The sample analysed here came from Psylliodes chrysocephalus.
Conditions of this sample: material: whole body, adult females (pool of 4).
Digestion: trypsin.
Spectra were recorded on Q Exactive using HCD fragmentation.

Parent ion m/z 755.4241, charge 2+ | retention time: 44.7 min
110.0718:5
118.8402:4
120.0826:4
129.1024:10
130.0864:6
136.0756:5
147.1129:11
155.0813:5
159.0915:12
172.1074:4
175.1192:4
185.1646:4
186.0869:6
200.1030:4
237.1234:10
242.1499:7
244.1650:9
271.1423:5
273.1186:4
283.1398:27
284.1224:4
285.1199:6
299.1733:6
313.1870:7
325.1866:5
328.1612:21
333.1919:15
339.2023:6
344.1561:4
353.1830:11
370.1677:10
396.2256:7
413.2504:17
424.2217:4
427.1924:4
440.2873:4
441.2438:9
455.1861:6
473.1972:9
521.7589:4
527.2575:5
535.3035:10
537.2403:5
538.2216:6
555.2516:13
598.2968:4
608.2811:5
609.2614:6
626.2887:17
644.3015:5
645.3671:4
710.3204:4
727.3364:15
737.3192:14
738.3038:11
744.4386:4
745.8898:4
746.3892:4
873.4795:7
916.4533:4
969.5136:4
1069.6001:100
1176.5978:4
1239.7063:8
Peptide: AAQGLPVEVQASLAR - 0.99
Calculated mass: 1508.8311 Da
Matched intensity: 37%
Backbone bonds with an ion: 7 of 14
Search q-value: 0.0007
Protein match: Ubiquitin-protein ligase E3A (PSYICH_LOCUS14270, A0A9P0GKC3)
Organism: Psylliodes chrysocephalus
Observed mass: 1508.834 Da
Residues whose order the peaks leave open: A1-Q3, P6-V7, Q10-A14
Explained peaks: 1069.6001 y_10; 328.1612 b_4; 413.2504 a_5; 535.3035 y_10(2+); 441.2438 b_5; 1239.7063 y_12; 873.4795 y_8; 396.2256 int(QGLP); 299.1733 int(QGL); 271.1423 b_3; 744.4386 y_7; 175.1192 y_1; 424.2217 b_5-NH3; 645.3671 y_6